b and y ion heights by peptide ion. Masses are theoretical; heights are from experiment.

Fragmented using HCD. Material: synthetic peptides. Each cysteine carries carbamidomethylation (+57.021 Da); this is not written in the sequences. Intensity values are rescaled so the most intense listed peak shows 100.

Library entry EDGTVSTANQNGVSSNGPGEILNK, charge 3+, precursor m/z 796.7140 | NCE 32
[131.081,2] "y2(2+)"
[147.113,65] "y1"
[245.077,15] "b2"
[261.156,100] "y2"
[374.240,92] "y3"
[385.724,18] "y7(2+)"
[403.146,20] "b4"
[414.235,6] "y8(2+)"
[487.324,36] "y4"
[502.214,43] "b5"
[589.246,14] "b6"
[616.366,26] "y5"
[636.333,3] "y13(2+)"
[690.294,7] "b7"
[761.331,18] "b8"
[770.441,26] "y7"
[827.462,37] "y8"
[875.374,4] "b9"
[941.505,43] "y9"
[993.498,3] "y20(2+)"
[1028.537,52] "y10"
[1115.569,97] "y11"
[1117.476,6] "b11"
[1174.497,25] "b12"
[1214.638,12] "y12"
[1271.659,4] "y13"

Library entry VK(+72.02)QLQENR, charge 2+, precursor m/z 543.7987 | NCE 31
[175.119,31] "y1"
[273.635,1] "y4(2+)"
[289.162,15] "y2"
[300.192,52] "b2"
[330.177,6] "y5(2+)"
[394.206,1] "y6(2+)"
[399.721,1] "b6(2+)"
[418.204,14] "y3"
[428.250,18] "b3"
[494.265,29] "y7(2+)"
[541.334,3] "b4"
[546.263,25] "y4"
[659.347,45] "y5"
[669.393,1] "b5"
[787.406,100] "y6"
[798.436,1] "b6"
[987.522,19] "y7"

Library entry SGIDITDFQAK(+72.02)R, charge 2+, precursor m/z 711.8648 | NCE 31
[145.061,7] "b2"
[175.119,20] "y1"
[258.145,20] "b3"
[373.172,68] "b4"
[375.235,8] "y2"
[446.272,13] "y3"
[469.241,2] "y7(2+)"
[486.256,9] "b5"
[525.783,1] "y8(2+)"
[574.331,13] "y4"
[583.296,1] "y9(2+)"
[587.304,3] "b6"
[639.838,1] "y10(2+)"
[668.349,1] "y11(2+)"
[702.330,2] "b7"
[721.399,30] "y5"
[836.426,33] "y6"
[937.474,100] "y7"
[977.457,1] "b9"
[1050.558,21] "y8"
[1165.585,32] "y9"
[1248.611,1] "b11"
[1278.669,1] "y10"
[1335.690,1] "y11"

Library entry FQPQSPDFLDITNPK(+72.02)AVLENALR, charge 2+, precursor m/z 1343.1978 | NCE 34
[175.119,20] "y1"
[276.134,20] "b2"
[288.203,17] "y2"
[359.240,6] "y3"
[473.283,16] "y4"
[588.278,15] "b5"
[602.326,12] "y5"
[715.410,25] "y6"
[814.478,21] "y7"
[885.515,20] "y8"
[1182.684,100] "y10"
[1205.634,10] "y21(2+)"
[1296.727,34] "y11"
[1397.775,38] "y12"
[1510.859,25] "y13"
[1625.886,27] "y14"
[1738.970,15] "y15"

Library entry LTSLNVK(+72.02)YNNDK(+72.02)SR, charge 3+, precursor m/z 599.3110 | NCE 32
[175.119,42] "y1"
[215.139,51] "b2"
[231.637,1] "y3(2+)"
[262.151,28] "y2"
[302.171,7] "b3"
[346.172,6] "y5(2+)"
[403.194,17] "y6(2+)"
[414.745,4] "b7(2+)"
[462.267,52] "y3"
[484.725,10] "y7(2+)"
[529.298,23] "b5"
[577.294,65] "y4"
[584.783,10] "y8(2+)"
[610.320,2] "b10(2+)"
[628.366,25] "b6"
[634.318,1] "y9(2+)"
[691.337,58] "y5"
[691.339,58] "y10(2+)"
[747.881,3] "y11(2+)"
[791.397,2] "y12(2+)"
[805.380,78] "y6"
[828.483,19] "b7"
[968.443,100] "y7"
[1168.559,24] "y8"
[1267.628,3] "y9"
[1381.671,1] "y10"

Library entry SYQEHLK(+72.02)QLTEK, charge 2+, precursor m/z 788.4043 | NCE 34
[147.113,100] "y1"
[251.103,53] "b2"
[276.155,52] "y2"
[377.203,93] "y3"
[379.161,27] "b3"
[479.735,10] "b7(2+)"
[490.287,48] "y4"
[508.204,15] "b4"
[534.806,41] "y8(2+)"
[543.764,14] "b8(2+)"
[599.327,8] "y9(2+)"
[618.346,48] "y5"
[645.263,66] "b5"
[650.830,8] "b10(2+)"
[663.357,16] "y10(2+)"
[744.888,13] "y11(2+)"
[758.347,73] "b6"
[818.462,82] "y6"
[931.546,75] "y7"
[958.463,85] "b7"
[1068.605,87] "y8"
[1086.521,89] "b8"
[1197.647,50] "y9"
[1199.605,42] "b9"
[1300.653,12] "b10"
[1325.706,22] "y10"
[1429.696,13] "b11"

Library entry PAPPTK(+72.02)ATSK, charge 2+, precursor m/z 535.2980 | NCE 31
[147.113,9] "y1"
[169.097,16] "b2"
[234.145,4] "y2"
[266.150,1] "b3"
[335.193,1] "y3"
[402.727,10] "y7(2+)"
[451.253,100] "y8(2+)"
[606.346,2] "y5"
[664.366,1] "b6"
[707.393,2] "y6"
[804.446,20] "y7"
[901.499,17] "y8"
[923.483,1] "b9"
[972.536,3] "y9"